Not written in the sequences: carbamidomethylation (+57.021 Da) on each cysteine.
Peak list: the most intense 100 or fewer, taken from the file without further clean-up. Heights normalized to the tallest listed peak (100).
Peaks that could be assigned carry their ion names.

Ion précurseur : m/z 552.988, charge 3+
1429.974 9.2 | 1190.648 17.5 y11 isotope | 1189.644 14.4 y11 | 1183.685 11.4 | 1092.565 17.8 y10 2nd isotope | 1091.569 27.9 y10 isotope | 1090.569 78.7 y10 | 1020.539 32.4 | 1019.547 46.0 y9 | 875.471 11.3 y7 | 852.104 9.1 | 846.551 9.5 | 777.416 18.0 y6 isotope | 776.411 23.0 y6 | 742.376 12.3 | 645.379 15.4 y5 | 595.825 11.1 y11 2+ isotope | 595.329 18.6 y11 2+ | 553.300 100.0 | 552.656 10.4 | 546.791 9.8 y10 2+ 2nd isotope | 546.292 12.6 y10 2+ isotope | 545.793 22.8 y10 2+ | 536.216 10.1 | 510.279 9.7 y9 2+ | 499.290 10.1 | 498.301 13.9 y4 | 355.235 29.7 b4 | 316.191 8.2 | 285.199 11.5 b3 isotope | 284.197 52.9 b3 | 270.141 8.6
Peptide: LAVALVAGSVMFHLTK - confident
Elemental formula: C77H129N19O19S | Calculated mass: 1655.9433 Da | Cleavages seen: 9 of 15 | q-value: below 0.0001

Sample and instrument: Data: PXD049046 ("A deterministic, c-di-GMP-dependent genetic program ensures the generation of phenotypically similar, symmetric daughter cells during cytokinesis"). Taxon: Myxococcus xanthus. Cells with biotin 100 µM and cephalexin 35 µg/ml for 4 h; RIPA lysis, streptavidin bead enrichment, on-bead trypsin digest, C18 desalting; nanoLC C18 40 min gradient, Orbitrap Exploris 480, data-dependent acquisition. The peptides come from proteins digested with trypsin. Setup: Orbitrap Exploris 480, HCD.